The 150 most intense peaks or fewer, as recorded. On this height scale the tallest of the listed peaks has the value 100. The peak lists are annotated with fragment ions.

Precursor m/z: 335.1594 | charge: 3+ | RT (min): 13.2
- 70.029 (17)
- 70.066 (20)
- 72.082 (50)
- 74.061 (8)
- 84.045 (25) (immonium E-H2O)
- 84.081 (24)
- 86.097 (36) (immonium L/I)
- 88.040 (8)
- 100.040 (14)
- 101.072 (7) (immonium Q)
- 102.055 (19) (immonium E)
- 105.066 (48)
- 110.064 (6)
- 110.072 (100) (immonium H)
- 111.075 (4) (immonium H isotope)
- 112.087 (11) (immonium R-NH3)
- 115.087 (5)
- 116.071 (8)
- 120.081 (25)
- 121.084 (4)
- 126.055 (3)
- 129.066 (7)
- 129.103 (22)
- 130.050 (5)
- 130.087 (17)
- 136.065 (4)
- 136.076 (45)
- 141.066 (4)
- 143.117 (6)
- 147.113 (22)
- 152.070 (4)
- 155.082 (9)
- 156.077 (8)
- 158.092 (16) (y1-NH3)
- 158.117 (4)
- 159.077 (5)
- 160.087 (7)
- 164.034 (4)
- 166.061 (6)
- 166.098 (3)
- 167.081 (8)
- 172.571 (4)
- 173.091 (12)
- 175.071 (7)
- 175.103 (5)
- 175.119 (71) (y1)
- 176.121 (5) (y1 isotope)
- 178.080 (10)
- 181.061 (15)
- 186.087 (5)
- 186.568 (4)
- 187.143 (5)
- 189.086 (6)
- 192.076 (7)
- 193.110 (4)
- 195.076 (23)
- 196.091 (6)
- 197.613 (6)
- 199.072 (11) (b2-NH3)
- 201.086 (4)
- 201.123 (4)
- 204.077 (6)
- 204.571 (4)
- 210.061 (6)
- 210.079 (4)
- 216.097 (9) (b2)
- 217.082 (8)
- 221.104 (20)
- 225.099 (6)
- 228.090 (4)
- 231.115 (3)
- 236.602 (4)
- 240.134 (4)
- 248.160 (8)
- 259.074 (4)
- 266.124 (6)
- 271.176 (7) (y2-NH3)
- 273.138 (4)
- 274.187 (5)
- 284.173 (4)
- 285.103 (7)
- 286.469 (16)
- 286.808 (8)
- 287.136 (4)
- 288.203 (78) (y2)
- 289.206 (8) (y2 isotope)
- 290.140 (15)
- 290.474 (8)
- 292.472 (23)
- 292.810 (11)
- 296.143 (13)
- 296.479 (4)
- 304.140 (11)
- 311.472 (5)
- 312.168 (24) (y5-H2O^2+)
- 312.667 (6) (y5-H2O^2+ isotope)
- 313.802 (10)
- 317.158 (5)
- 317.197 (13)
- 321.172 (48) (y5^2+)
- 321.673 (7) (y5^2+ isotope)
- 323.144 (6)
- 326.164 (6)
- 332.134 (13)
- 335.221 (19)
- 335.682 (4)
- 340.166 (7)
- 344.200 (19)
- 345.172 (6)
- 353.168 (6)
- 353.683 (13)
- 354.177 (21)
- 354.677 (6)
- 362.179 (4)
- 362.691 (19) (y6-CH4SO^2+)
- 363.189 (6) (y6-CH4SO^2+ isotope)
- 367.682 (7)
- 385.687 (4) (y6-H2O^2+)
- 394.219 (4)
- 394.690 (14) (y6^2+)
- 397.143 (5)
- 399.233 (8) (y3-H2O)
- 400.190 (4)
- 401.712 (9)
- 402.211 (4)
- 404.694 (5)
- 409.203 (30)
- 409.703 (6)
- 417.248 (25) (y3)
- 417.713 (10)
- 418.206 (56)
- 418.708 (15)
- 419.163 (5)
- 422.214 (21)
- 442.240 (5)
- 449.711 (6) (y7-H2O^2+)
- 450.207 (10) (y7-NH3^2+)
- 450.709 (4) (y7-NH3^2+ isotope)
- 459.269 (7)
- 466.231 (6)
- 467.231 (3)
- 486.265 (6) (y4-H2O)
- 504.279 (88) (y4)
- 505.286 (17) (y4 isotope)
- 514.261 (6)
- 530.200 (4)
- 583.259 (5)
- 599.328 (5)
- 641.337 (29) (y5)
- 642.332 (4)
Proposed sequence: SQM(+15.99)HSELR - high, 99%
Chemical formula: C39H66N14O15S
Calculated monoisotopic mass: 1002.4553 Da
Cleavages seen: 6 of 7
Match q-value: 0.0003
From protein: Nematode cuticle collagen N-terminal domain-containing protein (col-122, Q22183)
Organism: Caenorhabditis elegans
Order not shown by the fragments: S1-Q2

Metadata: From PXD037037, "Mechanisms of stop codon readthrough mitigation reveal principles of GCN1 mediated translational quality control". Species listed for the study: Caenorhabditis elegans and Homo sapiens. Proteins were digested with trypsin. Acquisition details: instrument Q Exactive HF, fragmentation HCD.